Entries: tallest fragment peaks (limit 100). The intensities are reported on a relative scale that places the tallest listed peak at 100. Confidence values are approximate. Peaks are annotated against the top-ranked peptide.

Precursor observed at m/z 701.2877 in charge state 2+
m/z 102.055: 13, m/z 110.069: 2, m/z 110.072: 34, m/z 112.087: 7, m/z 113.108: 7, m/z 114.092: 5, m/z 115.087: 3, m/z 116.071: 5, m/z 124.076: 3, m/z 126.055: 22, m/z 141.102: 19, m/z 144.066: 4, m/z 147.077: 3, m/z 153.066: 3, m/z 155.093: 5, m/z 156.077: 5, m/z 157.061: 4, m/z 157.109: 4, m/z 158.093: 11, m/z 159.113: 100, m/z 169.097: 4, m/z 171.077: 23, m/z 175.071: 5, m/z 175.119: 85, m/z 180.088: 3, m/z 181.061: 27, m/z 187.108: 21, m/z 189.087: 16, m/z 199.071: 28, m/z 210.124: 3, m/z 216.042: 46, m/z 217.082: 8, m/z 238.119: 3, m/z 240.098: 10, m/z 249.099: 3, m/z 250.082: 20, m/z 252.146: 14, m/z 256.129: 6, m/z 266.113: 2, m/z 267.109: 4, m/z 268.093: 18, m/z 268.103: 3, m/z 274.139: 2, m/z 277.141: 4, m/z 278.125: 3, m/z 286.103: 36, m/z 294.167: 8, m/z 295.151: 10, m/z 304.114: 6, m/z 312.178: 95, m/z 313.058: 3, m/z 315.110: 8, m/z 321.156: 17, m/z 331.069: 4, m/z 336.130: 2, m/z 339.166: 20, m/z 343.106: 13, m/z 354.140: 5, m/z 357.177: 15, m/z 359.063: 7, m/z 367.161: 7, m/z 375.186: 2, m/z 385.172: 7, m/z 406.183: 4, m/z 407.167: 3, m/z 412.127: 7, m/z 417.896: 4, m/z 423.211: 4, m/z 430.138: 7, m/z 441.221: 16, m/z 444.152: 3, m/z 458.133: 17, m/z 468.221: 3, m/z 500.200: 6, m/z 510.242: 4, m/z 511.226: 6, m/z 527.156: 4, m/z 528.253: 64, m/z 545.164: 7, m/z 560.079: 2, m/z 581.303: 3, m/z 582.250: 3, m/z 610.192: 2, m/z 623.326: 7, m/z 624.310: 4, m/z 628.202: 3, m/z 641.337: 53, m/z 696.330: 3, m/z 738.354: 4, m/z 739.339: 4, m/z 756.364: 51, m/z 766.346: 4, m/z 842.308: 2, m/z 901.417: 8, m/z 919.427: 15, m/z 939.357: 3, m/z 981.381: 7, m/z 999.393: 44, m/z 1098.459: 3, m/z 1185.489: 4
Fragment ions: a1 = 102.055 | H immonium = 110.072 | R-NH3 immonium = 112.087 | internal SS-CO = 147.077 | internal SS-H2O = 157.061 | y1-H2O = 157.109 | y1-NH3 = 158.093 | internal SV-CO = 159.113 | internal SV-H2O = 169.097 | internal SS = 175.071 | y1 = 175.119 | internal SV = 187.108 | a2 = 189.087 | b2-H2O = 199.071 | Y(ph) immonium = 216.042 | b2 = 217.082 | internal EH-H2O = 249.099 | internal SSV-H2O = 256.129 | internal EH = 267.109 | internal SSV = 274.139 | b3-H2O = 286.103 | y2-H2O = 294.167 | y2-NH3 = 295.151 | b3 = 304.114 | y2 = 312.178 | internal VY[Phospho]-CO = 315.110 | internal Y[Phospho]D-CO = 331.069 | internal SEH-H2O = 336.130 | internal VY[Phospho] = 343.106 | internal SEH = 354.140 | internal Y[Phospho]D = 359.063 | b4-H2O = 385.172 | internal SVY[Phospho]-H2O = 412.127 | y3-H2O = 423.211 | internal SVY[Phospho] = 430.138 | y3 = 441.221 | internal VY[Phospho]D = 458.133 | y7 2+ = 500.200 | y4-H2O = 510.242 | y4-NH3 = 511.226 | y4 = 528.253 | internal SVY[Phospho]D = 545.164 | y5-H2O = 623.326 | y5-NH3 = 624.310 | b5-H2O = 628.202 | y5 = 641.337 | y6-H2O = 738.354 | y6-NH3 = 739.339 | y6 = 756.364 | y7-H2O = 981.381 | y7 = 999.393 | y8 = 1098.459 | y9 = 1185.489
Leading candidate: ESSVY[Phospho]DISEHR
Confidence: secure
Mods: phosphorylation on Y5 | Molecular formula: C55H85N16O25P | Precursor mass error: -0.1 ppm | Share of listed intensity explained: 73% | Bond coverage: 9 of 10 | From protein: Glutamate receptor ionotropic, NMDA 2B (Grin2b, Q01097) | Protein positions: 928-938 | Organism: Mus musculus | Neutral mass: 1400.561 Da | Order not shown by the fragments: E1-S2

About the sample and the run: The sample is from Mus musculus. Sample conditions: method: TMT labelled, phosphopeptide enrichment, LC-MS/MS; extract: phosphotyrosine enrichment. Peptides were produced with trypsin as the protease. Fragmentation was done with HCD.